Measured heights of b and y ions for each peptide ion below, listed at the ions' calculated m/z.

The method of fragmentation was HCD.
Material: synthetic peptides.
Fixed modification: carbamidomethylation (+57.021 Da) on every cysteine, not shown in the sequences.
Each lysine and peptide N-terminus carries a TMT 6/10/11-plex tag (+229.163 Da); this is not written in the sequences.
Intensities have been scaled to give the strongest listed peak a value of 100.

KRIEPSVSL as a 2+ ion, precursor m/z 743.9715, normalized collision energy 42
- 493.332 , 100 [b4(2+)]
- 585.374 , 50 [b6(2+)]
- 219.134 , 33 [y2]
- 634.908 , 24 [b7(2+)]
- 678.424 , 24 [b8(2+)]
- 132.102 , 13 [y1]
- 541.858 , 13 [b5(2+)]
- 587.428 , 11 [b1]
- 502.287 , 9 [y5]
- 985.656 , 9 [b4]
- 900.515 , 6 [y8]
- 1169.741 , 6 [b6]

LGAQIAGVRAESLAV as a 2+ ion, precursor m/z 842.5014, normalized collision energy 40
- 599.371 , 100 [b4]
- 343.254 , 70 [b1]
- 840.514 , 63 [b7]
- 1341.749 , 57 [y14]
- 712.456 , 56 [b5]
- 400.276 , 55 [b2]
- 471.313 , 53 [b3]
- 783.493 , 50 [b6]
- 972.547 , 32 [y10]
- 648.385 , 28 [b11(2+)]
- 691.901 , 28 [b12(2+)]
- 548.345 , 24 [b9(2+)]
- 939.582 , 24 [b8]
- 1085.631 , 19 [y11]
- 783.962 , 18 [b14(2+)]
- 748.443 , 17 [b13(2+)]
- 1213.690 , 15 [y12]
- 901.510 , 14 [y9]
- 189.123 , 12 [y2]
- 745.420 , 12 [y7]
- 1284.727 , 12 [y13]
- 118.086 , 6 [y1]
- 583.864 , 4 [b10(2+)]
- 844.489 , 4 [y8]
- 1382.795 , 4 [b12]
- 1295.763 , 3 [b11]

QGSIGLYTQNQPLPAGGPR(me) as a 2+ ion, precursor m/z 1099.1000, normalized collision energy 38
- 502.282 , 100 [b3]
- 358.229 , 74 [b1]
- 672.388 , 63 [b5]
- 568.320 , 52 [y6]
- 785.472 , 50 [b6]
- 615.366 , 41 [b4]
- 778.457 , 38 [y8]
- 415.250 , 35 [b2]
- 948.535 , 29 [b7]
- 400.230 , 14 [y4]
- 1249.665 , 14 [y12]
- 1020.559 , 12 [y10]
- 1049.583 , 10 [b8]
- 1291.684 , 10 [b10]
- 1419.743 , 10 [b11]
- 1582.834 , 10 [y15]
- 343.209 , 9 [y3]
- 1412.728 , 9 [y13]
- 189.135 , 8 [y1]
- 906.516 , 8 [y9]
- 1177.641 , 8 [b9]
- 286.187 , 7 [y2]
- 471.267 , 7 [y5]
- 1148.617 , 6 [y11]
- 681.404 , 4 [y7]

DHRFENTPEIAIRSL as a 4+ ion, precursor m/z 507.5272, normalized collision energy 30
- 678.331 , 100 [b9(2+)]
- 559.356 , 57 [y5]
- 565.283 , 51 [b7(2+)]
- 488.319 , 26 [y4]
- 672.440 , 23 [y6]
- 345.197 , 16 [b1]
- 514.759 , 15 [b6(2+)]
- 375.235 , 10 [y3]
- 734.873 , 10 [b10(2+)]
- 110.071 , 6 [immonium H]
- 801.483 , 6 [y7]
- 449.771 , 5 [y8(2+)]
- 603.658 , 4 [b13(3+)]
- 132.102 , 3 [y1]
- 280.182 , 3 [y5(2+)]
- 457.738 , 3 [b5(2+)]
- 336.724 , 2 [y6(2+)]
- 377.191 , 2 [b7(3+)]
- 393.216 , 2 [b4(2+)]
- 632.669 , 2 [b14(3+)]
- 770.391 , 2 [b11(2+)]
- 898.536 , 2 [y8]

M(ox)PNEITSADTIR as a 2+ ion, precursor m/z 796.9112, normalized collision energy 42
- 389.251 , 100 [y3]
- 175.119 , 68 [y1]
- 1216.617 , 29 [y11]
- 377.206 , 21 [b1]
- 876.479 , 16 [y8]
- 763.394 , 15 [y7]
- 288.203 , 13 [y2]
- 662.347 , 9 [y6]
- 504.278 , 8 [y4]
- 575.315 , 8 [y5]
- 717.344 , 8 [b4]
- 1005.521 , 6 [y9]
- 1119.564 , 5 [y10]
- 830.428 , 3 [b5]
- 931.476 , 2 [b6]

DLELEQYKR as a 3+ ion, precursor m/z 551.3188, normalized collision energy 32
- 412.253 , 100 [y4(2+)]
- 587.324 , 87 [b3]
- 533.316 , 70 [y6(2+)]
- 829.450 , 61 [b5]
- 739.419 , 59 [b8(2+)]
- 654.380 , 57 [y8(2+)]
- 700.408 , 44 [b4]
- 175.119 , 34 [y1]
- 345.197 , 27 [b1]
- 458.281 , 15 [b2]
- 957.509 , 12 [b6]
- 597.838 , 11 [y7(2+)]
- 348.224 , 5 [y3(2+)]
- 476.774 , 4 [y5(2+)]
- 823.499 , 3 [y4]
- 952.541 , 3 [y5]
- 1120.572 , 3 [b7]
- 266.692 , 2 [y2(2+)]
- 532.377 , 2 [y2]
- 695.440 , 2 [y3]

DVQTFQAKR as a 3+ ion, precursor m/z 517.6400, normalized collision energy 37
- 175.119 , 100 [y1]
- 688.901 , 73 [b8(2+)]
- 603.861 , 66 [y8(2+)]
- 572.324 , 61 [b3]
- 673.372 , 60 [b4]
- 345.197 , 48 [b1]
- 444.266 , 36 [b2]
- 820.440 , 27 [b5]
- 554.327 , 20 [y7(2+)]
- 1019.536 , 14 [b7]
- 979.589 , 13 [y6]
- 948.499 , 11 [b6]
- 731.473 , 10 [y4]
- 366.240 , 9 [y4(2+)]
- 439.774 , 8 [y5(2+)]

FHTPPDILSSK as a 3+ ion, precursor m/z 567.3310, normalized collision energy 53
- 377.239 , 100 [b1]
- 514.298 , 54 [b2]
- 550.340 , 40 [y3]
- 463.308 , 26 [y2]
- 257.652 , 23 [b2(2+)]
- 376.276 , 22 [y1]
- 615.345 , 12 [b3]
- 663.424 , 11 [y4]
- 308.176 , 9 [b3(2+)]
- 356.703 , 3 [b4(2+)]
- 543.324 , 3 [y8(2+)]
- 776.508 , 2 [y5]
- 891.535 , 2 [y6]
- 462.742 , 1 [b6(2+)]
- 924.478 , 1 [b6]